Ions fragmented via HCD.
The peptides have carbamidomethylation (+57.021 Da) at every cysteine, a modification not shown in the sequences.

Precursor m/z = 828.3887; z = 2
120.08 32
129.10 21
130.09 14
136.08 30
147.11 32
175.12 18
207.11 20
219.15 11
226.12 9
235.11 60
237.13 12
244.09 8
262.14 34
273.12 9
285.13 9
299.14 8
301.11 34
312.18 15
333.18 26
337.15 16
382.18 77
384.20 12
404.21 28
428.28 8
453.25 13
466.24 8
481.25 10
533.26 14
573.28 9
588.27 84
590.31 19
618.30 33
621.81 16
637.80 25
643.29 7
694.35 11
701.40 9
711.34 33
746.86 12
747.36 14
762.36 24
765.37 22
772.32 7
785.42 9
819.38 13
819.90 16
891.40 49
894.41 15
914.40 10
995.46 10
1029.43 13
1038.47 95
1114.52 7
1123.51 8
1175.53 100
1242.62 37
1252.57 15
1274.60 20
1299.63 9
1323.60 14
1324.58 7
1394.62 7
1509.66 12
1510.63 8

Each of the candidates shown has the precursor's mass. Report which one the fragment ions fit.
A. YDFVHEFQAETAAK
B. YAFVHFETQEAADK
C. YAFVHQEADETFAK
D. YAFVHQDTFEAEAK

Pick B, YAFVHFETQEAADK. Totals of matched b and y ions: 4 for A, 24 for B, 13 for C and 14 for D.

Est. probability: 0.99
Fragment matches: 147.11 y1; 262.14 y2; 333.18 y3; 404.21 y4; 533.26 y5; 762.36 y7; 891.40 y8; 1038.47 y9; 1175.53 y10; 588.27 y10^2; 1274.60 y11; 637.80 y11^2; 711.34 y12^2; 746.86 y13^2; 235.11 b2; 382.18 b3; 481.25 b4; 618.30 b5; 765.37 b6; 894.41 b7; 995.46 b8; 1252.57 b10; 1323.60 b11; 1509.66 b13; 129.10 y1-18; 130.09 y1-17; 747.36 b6-18; 207.11 a2; 453.25 a4; 590.31 a5; 819.38 precursor-18^2; 237.13 int VH; 285.13 int HF; 384.20 int FVH; 120.08 imm. F; 136.08 imm. Y